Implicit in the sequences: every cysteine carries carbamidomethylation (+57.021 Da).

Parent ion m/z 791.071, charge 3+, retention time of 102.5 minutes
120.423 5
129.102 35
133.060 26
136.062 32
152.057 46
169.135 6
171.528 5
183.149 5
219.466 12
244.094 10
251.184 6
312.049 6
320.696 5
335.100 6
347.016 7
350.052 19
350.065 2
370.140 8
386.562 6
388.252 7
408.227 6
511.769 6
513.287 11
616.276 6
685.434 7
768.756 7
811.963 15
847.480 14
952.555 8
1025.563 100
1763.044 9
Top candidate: DQGS(+79.97)PLAAADVLKPQDSPLGLAK
Match confidence: 90%
Chemical formula: C100H168N27O37P | Monoisotopic mass: 2370.1832 Da | Bonds covered: 7 of 22 | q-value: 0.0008 | Species: Homo sapiens | Observed mass: 2370.191 Da
Fragment assignments:
y10	1025.563
y1-H2O	129.102
y16^2	811.963
y17^2	847.480
y10^2	513.287
b2	244.094
y19^2	952.555
b4-H3PO4	370.140
y7	685.434
y4	388.252

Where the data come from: Sample source (organism): Homo sapiens. Experimental condition: strain: Nalm-6; material: leukaemia cells isolated from co-culture; health: acute lymphoblastic leukaemia; medium: RPMI 1640 with 10% FBS; extract: phosphopeptides (TiO2 enrichment). The digesting enzyme was trypsin. MS/MS acquired on Q Exactive.